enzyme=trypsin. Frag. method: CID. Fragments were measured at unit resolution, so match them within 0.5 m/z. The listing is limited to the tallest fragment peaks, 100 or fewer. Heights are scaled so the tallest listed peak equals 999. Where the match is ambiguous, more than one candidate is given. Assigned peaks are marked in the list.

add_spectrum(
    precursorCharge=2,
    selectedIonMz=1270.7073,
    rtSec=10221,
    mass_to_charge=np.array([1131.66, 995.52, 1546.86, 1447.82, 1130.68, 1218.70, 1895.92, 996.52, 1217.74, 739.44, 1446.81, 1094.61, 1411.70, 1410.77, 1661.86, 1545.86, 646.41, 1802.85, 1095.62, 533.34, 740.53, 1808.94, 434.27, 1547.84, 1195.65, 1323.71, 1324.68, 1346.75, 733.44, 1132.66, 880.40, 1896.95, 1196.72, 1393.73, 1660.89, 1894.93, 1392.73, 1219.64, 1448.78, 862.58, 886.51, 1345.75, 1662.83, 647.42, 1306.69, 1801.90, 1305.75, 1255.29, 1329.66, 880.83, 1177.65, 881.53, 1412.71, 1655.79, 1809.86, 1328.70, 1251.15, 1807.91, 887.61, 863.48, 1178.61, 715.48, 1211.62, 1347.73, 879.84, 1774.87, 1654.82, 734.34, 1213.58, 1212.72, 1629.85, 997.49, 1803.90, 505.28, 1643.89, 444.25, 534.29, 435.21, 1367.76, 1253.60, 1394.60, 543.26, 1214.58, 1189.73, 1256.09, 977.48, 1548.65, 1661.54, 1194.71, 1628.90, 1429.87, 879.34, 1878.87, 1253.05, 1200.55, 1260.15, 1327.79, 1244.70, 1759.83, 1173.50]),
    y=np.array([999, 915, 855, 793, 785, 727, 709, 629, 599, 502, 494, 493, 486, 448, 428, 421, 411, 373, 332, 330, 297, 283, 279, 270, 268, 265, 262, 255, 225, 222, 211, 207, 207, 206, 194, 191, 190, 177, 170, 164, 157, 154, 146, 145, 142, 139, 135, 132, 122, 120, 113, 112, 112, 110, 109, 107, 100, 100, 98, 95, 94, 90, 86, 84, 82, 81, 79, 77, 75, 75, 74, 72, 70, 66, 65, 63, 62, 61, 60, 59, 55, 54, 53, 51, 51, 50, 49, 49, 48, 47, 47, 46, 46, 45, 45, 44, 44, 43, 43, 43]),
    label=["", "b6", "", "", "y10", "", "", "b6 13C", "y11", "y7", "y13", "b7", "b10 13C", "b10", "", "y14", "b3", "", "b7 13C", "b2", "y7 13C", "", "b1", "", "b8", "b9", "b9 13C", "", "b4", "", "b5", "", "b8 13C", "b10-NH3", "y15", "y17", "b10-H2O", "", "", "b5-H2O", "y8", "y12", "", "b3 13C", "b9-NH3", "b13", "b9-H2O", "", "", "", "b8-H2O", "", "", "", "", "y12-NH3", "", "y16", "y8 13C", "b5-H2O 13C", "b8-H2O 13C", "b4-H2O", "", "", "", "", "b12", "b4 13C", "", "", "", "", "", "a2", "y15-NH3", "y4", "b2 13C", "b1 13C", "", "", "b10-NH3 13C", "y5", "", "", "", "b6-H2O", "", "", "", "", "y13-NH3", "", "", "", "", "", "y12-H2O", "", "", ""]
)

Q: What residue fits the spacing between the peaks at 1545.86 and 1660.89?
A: The step is 115.03; aspartate (D) has residue mass 115.03 and matches it.

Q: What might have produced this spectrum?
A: (+304.21)-EVLSFDVTQSPFFPVVLGVR [very strong, 99%]

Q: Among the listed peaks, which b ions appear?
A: b1, b2, b3, b4, b5, b6, b7, b8, b9, b10, b12 and b13.

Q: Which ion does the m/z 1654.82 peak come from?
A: The m/z 1654.82 peak is b12, meaning the first 12 residues (EVLSFDVTQSPF), charge 1+.

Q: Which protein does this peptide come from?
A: Retrotransposon-derived protein PEG10 (PEG10, Q86TG7), residues 428 to 447.